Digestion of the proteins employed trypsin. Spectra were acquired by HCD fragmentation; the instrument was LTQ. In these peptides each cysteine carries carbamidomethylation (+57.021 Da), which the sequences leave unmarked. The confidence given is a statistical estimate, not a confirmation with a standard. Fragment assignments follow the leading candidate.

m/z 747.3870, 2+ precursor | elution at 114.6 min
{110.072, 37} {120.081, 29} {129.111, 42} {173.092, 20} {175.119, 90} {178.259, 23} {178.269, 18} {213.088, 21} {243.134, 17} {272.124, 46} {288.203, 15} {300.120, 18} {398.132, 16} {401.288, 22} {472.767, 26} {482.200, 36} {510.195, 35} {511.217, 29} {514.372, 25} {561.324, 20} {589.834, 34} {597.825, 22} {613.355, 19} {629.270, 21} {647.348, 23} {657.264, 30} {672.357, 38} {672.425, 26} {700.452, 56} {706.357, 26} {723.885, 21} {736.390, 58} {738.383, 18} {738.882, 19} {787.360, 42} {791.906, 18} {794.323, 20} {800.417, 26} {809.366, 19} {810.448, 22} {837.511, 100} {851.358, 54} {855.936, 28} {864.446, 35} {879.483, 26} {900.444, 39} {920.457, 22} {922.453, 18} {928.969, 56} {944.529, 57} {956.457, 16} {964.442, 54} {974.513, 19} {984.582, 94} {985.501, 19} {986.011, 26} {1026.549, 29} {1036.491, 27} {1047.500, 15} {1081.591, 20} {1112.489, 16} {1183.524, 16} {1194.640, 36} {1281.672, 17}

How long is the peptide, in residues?
Number of residues: 12.

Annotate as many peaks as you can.
175.119 = y1 +R, 288.203 = y2 +I, 401.288 = y3 +L, 514.372 = y4 +L, 700.452 = y5 +W, 837.511 = y6 +H, 984.582 = y7 +F, 561.324 = y8++ +H, 589.834 = y9++ +G, 647.348 = y10++ +D, 510.195 = b5, 657.264 = b6 +F, 794.323 = b7 +H, 173.092 = a2, 482.200 = a5, 629.270 = a6, 738.383 = prec-H2O++, 110.072 = H immonium, 120.081 = F immonium, 738.882 = prec-H2O++ M+1

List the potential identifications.
AEDGHFHWLLIR
Conf.: 99%